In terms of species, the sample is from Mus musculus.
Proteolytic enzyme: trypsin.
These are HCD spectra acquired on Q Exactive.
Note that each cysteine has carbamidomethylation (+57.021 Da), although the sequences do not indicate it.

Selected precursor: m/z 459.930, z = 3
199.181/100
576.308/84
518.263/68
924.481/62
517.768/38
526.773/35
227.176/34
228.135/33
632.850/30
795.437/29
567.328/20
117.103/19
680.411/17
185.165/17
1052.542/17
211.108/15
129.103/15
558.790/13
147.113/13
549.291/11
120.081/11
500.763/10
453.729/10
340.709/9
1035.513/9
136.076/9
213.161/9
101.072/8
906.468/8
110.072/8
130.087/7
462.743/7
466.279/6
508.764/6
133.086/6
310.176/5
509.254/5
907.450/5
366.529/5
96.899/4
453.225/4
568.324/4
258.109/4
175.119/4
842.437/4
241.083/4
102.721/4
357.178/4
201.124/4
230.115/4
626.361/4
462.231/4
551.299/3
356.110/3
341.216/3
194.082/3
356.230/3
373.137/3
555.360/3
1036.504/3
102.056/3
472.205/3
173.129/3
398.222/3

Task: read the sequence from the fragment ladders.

The uncharged mass of the precursor at m/z 459.930 (3+) is 1376.768 Da.

y ions, from the C-terminus, starting at water plus a proton (19.018):
y1 147.113: +128.095 = K
y2 310.176: +163.063 = Y
y3 466.279: +156.103 = R
y4 567.328: +101.049 = T
y5 680.411: +113.083 = L/I
y6 795.437: +115.026 = D
y7 924.481: +129.044 = E
y8 1052.542: +128.061 = Q
Step from the last y ion to MH+: 325.23 = a stretch that the mass alone does not identify

Combined: {325.23}QEDLTRYK. These steps give only the mass of each gap. Mass does not tell L from I, so L stands for either.

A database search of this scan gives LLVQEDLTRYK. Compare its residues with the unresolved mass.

325.23 = LLV (calculated 325.237)
The whole peptide comes to 1376.766 Da, against 1376.768 measured.

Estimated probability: 0.99
Labelled peaks: 101.07 (Imm-Q), 102.06 (Imm-E), 129.10 (y1-H2O), 130.09 (y1-NH3), 136.08 (Imm-Y), 147.11 (y1), 185.17 (int. LV-CO), 199.18 (a2), 213.16 (int. LV), 227.18 (b2), 228.14 (int. VQ), 230.12 (int. QE-CO), 258.11 (int. QE), 310.18 (y2), 340.71 (y5++), 357.18 (int. VQE), 373.14 (int. QED), 398.22 (y6++), 462.74 (y7++), 466.28 (y3), 472.21 (int. VQED), 517.77 (y8-H2O++), 518.26 (y8-NH3++), 526.77 (y8++), 567.33 (y4), 576.31 (y9++), 632.85 (y10++), 680.41 (y5), 795.44 (y6), 906.47 (y7-H2O), 907.45 (y7-NH3), 924.48 (y7), 1035.51 (y8-NH3), 1052.54 (y8)